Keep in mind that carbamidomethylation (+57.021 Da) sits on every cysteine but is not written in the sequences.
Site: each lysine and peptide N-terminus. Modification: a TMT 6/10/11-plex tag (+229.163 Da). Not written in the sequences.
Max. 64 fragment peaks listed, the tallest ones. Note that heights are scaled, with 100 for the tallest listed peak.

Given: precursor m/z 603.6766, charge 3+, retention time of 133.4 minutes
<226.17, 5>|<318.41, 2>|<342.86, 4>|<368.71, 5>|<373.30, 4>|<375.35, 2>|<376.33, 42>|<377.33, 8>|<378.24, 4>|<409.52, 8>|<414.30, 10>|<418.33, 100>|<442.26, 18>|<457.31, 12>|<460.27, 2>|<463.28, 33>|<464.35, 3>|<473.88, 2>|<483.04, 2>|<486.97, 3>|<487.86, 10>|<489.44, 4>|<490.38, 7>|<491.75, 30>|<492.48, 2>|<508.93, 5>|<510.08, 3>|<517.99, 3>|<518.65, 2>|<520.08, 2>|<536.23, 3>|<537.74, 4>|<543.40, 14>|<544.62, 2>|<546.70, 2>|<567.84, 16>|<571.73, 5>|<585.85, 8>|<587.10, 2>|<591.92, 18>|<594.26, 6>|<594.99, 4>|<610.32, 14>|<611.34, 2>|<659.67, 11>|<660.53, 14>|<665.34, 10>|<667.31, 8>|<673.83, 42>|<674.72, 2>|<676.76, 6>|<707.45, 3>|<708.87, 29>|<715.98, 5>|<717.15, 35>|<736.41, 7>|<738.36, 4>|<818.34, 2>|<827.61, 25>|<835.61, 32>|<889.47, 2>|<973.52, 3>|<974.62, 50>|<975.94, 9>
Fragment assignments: y(1)+ at 376.33, y(2)+ at 463.28, y(3)+ at 610.32, y(4)+ at 738.36, y(5)+ at 835.61, y(5)++ at 418.33, y(6)++ at 491.75, b(3)+ at 457.31, b(5)+ at 667.31, b(6)+ at 827.61, b(6)++ at 414.30, b(7)+ at 974.62, b(7)++ at 487.86, b(10)++ at 673.83, b(11)++ at 717.15, y(1)+ iso1 at 377.33, y(2)+ iso1 at 464.35, y(3)+ iso1 at 611.34
Peptide call: GGIPLCFPQFSK (almost certain, 99%)
Error: +1.1 ppm | Explained intensity: 62% | Source protein: glucose-6-phosphate 1-epimerase (PAPYR_7627, A0ABQ8UCI7) | Location: 68-79 | Stretches of unproven order: G1-I3, P4-L5

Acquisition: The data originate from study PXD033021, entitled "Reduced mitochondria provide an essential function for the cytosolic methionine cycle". The biological material was derived from Paratrimastix pyriformis. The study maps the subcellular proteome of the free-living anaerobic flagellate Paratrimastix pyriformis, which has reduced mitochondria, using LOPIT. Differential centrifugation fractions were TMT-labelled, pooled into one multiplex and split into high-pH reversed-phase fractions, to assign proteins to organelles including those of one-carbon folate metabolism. The sample: material: cells; tmt channels: differential centrifugation subcellular fractions (LOPIT). Digested with trypsin. Instrument = Orbitrap Fusion; fragmentation = CID. Fragments were measured at unit resolution, so match them within 0.5 m/z.